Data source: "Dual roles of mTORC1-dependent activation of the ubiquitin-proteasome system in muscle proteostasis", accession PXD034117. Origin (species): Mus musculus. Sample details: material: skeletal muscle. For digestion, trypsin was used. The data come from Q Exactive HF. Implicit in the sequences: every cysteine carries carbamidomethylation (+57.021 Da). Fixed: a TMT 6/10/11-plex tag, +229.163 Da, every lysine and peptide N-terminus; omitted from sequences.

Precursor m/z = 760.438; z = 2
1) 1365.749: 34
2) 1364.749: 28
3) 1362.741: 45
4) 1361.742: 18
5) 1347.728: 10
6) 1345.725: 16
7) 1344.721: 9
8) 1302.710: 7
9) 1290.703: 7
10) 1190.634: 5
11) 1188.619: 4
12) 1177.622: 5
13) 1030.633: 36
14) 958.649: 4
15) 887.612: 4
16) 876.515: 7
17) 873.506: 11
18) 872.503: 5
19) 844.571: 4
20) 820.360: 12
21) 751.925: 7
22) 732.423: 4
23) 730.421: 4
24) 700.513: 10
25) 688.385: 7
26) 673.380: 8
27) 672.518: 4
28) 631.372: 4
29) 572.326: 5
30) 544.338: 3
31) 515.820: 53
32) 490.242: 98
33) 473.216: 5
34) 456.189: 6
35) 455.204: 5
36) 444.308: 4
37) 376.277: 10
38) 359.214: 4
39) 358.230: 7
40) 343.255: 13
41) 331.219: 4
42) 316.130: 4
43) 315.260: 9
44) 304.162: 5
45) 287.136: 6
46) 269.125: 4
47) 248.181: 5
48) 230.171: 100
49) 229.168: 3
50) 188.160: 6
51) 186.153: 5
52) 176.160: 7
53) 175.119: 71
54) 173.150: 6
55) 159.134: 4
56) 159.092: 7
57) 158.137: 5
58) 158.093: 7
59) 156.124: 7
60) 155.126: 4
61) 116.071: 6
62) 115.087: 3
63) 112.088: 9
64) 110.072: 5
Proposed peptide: LKGSADWER, probability 99%
Mods: only the fixed ones; Molecular formula: C62[13C]8H112N16[15N]2O19; Matched intensity: 57%; Backbone bonds with an ion: 6 of 8; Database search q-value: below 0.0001; Source protein: Titin (Ttn, A2ASS6); Protein's organism: Mus musculus; Order taken from the database: G3-S4, A5-D6
Explained peaks: 230.171 (whole tag); 490.242 (y3); 175.119 (y1); 515.820 (b6++); 1030.633 (b6); 343.255 (b1); 820.360 (y7); 700.513 (b2); 112.088 (imm R-NH3); 315.260 (a1); 673.380 (b8++); 159.092 (imm W); 158.093 (y1-NH3); 751.925 (parent-NH3++); 287.136 (y2-NH3); 1177.622 (y8); 473.216 (y3-NH3); 304.162 (y2); 844.571 (b4); 672.518 (a2); 316.130 (int(WE))